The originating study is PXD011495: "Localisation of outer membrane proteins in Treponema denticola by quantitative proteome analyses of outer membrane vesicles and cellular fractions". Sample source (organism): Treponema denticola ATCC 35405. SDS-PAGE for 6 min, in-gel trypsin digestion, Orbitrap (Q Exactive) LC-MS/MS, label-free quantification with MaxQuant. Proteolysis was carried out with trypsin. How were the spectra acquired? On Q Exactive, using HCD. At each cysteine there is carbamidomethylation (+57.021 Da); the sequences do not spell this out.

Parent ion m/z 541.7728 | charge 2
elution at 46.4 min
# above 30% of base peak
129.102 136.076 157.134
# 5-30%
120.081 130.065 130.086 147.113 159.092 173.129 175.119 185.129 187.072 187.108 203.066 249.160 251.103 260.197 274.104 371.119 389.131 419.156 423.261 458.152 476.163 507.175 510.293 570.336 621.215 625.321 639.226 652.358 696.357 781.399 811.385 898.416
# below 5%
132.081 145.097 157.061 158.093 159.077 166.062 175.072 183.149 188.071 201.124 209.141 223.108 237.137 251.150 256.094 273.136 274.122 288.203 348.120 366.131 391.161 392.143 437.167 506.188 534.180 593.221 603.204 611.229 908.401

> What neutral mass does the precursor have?
The neutral mass is 1081.531 Da, from (m/z − 1.00728) × 2.

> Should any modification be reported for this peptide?
No, none.

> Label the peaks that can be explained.
147.113	y1 +K
260.197	y2 +I
423.261	y3 +Y
510.293	y4 +S
625.321	y5 +D
696.357	y6 +A
811.385	y7 +D
898.416	y8 +S
185.129	b2 +AL
129.102	y1-H2O
130.086	y1-NH3
157.134	a2
159.077	int(DA-CO)
173.129	int(LS-CO)
175.072	int(SD-CO)
187.072	int(DA)
201.124	int(LS)
203.066	int(SD)
223.108	int(SY-CO)
251.103	int(SY)
256.094	int(SDA-H2O)
274.104	int(SDA)
348.120	int(DSY-H2O)
366.131	int(DSY)
389.131	int(SDAD)
437.167	int(ADSY)
136.076	imm(Y)

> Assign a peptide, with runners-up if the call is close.
ALSDADSYIK (prob. 99%)

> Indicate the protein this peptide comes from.
TPR domain protein (TDE_1127, Q73NM5), residues 320 to 329.

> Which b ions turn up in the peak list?
b2.

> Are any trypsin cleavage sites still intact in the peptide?
No missed cleavages.